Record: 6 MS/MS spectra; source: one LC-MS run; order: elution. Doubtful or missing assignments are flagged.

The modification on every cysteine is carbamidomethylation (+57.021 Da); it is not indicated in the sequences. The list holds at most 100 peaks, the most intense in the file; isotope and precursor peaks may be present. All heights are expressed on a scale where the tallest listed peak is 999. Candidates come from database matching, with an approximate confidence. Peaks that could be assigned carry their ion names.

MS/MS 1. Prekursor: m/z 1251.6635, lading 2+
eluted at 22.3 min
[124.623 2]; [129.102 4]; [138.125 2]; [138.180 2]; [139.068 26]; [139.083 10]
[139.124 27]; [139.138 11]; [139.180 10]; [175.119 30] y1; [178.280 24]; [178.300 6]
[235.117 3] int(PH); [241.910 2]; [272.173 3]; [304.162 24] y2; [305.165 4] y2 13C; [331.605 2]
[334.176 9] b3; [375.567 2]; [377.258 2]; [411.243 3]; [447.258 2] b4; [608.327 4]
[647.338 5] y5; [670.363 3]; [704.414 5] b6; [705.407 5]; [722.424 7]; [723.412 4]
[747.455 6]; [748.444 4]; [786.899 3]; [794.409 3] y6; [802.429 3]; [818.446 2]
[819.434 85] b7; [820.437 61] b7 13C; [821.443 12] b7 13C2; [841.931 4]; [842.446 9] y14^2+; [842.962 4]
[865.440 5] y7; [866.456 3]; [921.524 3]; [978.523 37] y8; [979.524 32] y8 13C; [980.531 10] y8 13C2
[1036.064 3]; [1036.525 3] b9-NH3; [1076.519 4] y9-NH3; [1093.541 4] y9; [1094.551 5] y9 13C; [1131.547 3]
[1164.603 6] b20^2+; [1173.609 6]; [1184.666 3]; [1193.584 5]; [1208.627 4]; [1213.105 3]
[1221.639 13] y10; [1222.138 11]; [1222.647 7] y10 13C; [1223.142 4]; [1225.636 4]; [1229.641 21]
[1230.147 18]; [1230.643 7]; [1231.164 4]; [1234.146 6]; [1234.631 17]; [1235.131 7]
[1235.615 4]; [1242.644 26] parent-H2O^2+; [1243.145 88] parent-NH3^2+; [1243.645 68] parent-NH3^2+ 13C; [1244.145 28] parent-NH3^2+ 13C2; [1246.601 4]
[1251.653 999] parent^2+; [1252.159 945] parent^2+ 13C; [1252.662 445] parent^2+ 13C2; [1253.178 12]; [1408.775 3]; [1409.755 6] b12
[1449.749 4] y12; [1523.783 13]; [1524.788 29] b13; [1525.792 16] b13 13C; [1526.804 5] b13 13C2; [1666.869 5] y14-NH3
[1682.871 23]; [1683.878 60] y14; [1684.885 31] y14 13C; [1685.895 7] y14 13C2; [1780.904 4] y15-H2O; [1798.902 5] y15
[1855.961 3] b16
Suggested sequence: GYLLTRDPHLN(deam)KDLAFTLEER
Certainty: strong, 90%

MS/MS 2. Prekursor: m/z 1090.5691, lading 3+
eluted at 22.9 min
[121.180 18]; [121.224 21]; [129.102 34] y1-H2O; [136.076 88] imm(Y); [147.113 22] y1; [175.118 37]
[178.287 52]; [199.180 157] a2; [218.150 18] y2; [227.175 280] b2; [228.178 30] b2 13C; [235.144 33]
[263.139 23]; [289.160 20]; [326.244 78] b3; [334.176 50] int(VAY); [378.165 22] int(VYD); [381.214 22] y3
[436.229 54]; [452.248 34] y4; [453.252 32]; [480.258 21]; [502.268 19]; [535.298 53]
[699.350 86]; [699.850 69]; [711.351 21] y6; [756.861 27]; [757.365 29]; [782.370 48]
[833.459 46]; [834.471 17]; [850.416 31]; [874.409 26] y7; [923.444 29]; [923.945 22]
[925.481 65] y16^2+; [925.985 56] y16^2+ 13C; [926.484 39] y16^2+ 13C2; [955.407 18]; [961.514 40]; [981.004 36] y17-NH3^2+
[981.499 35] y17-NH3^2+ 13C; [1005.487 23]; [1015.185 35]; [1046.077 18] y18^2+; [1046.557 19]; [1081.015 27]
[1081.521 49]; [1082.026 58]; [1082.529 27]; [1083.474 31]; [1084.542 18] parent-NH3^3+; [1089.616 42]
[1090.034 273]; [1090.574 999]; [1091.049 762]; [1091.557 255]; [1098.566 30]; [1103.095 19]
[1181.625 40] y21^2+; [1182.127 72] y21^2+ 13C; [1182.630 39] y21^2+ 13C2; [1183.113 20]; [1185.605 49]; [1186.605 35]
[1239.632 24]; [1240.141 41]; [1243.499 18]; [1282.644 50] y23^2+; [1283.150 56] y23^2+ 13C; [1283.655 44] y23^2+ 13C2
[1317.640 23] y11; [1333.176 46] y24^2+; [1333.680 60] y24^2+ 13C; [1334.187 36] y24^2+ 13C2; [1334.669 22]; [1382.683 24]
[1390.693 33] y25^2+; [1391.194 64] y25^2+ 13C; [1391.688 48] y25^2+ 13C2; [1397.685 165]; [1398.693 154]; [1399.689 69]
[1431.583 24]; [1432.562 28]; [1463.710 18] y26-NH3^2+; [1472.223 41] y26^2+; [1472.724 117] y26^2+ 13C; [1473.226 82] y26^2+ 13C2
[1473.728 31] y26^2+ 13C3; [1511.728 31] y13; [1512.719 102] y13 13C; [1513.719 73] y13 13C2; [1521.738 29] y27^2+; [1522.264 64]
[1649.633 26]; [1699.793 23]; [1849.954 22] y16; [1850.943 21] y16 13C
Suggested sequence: LLVYDTSDGTLLQPLKGHKDTVYCVAYAK isolated at M+1
Certainty: very strong, 98%

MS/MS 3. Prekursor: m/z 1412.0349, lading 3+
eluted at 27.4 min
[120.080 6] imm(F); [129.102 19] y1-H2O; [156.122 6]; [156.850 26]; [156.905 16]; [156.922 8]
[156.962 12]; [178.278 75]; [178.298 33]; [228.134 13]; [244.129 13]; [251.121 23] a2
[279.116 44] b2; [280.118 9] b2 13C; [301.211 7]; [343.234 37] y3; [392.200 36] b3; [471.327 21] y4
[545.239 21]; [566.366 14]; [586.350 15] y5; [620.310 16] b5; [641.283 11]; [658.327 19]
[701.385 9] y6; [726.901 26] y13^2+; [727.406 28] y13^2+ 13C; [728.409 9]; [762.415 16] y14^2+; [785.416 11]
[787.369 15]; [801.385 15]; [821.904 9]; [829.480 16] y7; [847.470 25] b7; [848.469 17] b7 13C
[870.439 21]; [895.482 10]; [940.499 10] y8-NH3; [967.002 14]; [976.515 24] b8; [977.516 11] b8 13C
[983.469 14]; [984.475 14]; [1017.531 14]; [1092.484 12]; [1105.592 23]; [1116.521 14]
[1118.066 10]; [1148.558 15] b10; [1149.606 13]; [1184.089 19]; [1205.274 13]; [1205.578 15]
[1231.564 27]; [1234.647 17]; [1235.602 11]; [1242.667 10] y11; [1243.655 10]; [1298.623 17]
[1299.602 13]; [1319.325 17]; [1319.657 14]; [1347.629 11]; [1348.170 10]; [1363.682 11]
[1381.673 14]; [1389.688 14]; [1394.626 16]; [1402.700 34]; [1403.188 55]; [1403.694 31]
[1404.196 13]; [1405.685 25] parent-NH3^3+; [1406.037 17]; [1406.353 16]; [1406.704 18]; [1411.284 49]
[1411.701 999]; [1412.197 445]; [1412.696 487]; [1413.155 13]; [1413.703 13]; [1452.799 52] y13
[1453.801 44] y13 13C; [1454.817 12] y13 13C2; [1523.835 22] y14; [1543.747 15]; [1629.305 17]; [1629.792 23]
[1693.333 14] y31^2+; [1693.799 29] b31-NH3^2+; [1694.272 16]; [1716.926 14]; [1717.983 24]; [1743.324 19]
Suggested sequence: MFILDKVEGDTCSLNEFSITGSTYAPIGEVQKDDKPVK isolated at M+2
Certainty: weak, 50%
Other candidates: MFILDKVEGDTCSLN(deam)EFSITGSTYAPIGEVQKDDKPVK isolated at M+1 (weak, 40%)

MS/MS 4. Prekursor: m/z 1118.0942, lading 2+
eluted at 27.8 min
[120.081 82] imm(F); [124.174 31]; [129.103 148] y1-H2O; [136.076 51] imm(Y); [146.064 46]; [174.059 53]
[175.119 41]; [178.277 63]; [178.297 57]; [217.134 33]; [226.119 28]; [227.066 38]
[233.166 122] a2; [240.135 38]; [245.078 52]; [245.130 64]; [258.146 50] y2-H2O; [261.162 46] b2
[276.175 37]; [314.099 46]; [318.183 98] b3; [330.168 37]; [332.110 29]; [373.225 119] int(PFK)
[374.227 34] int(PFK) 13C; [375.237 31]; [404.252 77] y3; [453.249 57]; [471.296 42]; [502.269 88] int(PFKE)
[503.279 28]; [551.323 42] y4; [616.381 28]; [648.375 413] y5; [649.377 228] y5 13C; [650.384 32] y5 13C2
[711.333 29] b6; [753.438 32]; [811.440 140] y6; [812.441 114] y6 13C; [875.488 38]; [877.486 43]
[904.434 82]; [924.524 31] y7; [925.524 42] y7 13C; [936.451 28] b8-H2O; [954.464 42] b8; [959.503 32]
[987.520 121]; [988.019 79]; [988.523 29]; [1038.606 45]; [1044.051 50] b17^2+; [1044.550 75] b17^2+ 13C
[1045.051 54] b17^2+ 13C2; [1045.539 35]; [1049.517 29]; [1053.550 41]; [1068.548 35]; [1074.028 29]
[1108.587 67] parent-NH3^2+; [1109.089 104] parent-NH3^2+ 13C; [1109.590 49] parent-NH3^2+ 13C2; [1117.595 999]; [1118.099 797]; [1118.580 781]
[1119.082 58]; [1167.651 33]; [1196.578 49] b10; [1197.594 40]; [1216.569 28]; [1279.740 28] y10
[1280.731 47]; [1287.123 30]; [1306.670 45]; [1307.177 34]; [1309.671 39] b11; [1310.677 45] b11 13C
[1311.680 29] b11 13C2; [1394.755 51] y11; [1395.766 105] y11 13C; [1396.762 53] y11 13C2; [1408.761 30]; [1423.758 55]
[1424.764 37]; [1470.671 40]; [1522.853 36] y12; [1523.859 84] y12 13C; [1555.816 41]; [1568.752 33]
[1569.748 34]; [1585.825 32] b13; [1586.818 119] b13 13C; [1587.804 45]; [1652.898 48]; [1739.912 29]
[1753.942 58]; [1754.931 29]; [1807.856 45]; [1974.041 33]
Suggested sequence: FLGYTEKDLELLYPFKEK isolated at M+2
Certainty: very strong, 99%

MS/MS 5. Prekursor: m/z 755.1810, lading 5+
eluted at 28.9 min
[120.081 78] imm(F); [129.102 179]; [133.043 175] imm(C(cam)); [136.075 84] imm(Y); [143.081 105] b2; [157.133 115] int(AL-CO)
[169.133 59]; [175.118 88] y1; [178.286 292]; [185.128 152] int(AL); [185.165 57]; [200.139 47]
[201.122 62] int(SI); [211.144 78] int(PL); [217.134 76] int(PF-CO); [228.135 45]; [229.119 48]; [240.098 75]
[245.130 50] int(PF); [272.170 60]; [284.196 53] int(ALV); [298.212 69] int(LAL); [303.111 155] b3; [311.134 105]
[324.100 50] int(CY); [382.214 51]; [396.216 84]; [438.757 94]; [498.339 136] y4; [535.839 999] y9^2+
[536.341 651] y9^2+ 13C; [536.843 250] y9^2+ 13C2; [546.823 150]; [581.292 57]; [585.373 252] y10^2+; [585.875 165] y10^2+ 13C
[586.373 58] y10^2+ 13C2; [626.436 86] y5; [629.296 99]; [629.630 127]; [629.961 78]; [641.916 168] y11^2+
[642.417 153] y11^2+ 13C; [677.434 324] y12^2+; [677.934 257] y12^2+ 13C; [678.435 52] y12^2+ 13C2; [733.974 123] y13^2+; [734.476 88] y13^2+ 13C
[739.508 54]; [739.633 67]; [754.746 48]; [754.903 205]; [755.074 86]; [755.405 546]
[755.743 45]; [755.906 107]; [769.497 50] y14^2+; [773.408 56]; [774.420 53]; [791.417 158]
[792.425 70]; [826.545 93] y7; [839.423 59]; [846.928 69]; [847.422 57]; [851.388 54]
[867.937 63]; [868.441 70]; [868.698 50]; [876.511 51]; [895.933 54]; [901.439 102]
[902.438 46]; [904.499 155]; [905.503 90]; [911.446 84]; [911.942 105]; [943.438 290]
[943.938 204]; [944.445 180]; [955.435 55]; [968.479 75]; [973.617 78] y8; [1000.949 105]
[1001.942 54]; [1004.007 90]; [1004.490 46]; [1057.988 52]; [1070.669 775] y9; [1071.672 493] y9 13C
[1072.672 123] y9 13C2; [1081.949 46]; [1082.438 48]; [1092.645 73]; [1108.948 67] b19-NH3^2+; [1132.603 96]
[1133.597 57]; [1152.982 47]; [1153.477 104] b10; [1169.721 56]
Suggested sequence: AACYLKDGNCTDCIKDCTSALALVPFSIKPLLR isolated at M+1
Certainty: strong, 90%

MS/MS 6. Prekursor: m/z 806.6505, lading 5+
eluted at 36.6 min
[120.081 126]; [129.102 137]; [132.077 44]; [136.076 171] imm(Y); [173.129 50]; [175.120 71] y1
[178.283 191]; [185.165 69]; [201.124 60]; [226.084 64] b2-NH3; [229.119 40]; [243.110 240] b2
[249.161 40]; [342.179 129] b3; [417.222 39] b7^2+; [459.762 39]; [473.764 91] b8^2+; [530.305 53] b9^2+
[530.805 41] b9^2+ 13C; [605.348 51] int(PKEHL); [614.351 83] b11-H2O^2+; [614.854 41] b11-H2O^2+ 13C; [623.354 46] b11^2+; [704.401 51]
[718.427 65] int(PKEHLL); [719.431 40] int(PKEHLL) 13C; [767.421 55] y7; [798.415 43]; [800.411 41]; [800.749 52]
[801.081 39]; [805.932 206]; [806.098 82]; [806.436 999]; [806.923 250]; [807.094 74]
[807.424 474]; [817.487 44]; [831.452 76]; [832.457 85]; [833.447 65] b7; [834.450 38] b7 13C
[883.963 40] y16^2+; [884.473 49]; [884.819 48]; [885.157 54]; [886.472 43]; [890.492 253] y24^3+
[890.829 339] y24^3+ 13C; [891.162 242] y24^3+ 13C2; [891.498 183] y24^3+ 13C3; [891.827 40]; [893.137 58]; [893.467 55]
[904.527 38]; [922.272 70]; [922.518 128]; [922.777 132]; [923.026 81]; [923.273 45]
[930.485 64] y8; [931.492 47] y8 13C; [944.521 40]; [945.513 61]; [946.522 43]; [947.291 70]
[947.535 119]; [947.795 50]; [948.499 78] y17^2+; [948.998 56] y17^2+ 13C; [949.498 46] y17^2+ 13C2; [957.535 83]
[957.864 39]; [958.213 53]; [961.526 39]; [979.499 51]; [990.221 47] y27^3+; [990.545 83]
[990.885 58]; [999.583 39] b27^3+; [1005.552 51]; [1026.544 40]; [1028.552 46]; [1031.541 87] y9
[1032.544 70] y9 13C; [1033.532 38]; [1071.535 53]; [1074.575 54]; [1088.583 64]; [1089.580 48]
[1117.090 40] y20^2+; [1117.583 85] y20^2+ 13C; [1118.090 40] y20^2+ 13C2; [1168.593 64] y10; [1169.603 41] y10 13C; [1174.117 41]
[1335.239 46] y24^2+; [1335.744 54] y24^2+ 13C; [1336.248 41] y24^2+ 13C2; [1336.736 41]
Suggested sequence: NQVPKEHLLVSIPLLISHLEAESIVVHTYAAHALER isolated at M+2
Certainty: very strong, 99%

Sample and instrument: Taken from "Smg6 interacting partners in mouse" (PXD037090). The sample originates from Mus musculus. Sample conditions: material: chromatoid body from testis; genotype: Smg6 germ-cell conditional knockout (Ngn3-Cre); extract: DDX4 immunoprecipitation (chromatoid body isolation). Enzyme: trypsin. Instrument = LTQ Orbitrap Elite; fragmentation = HCD.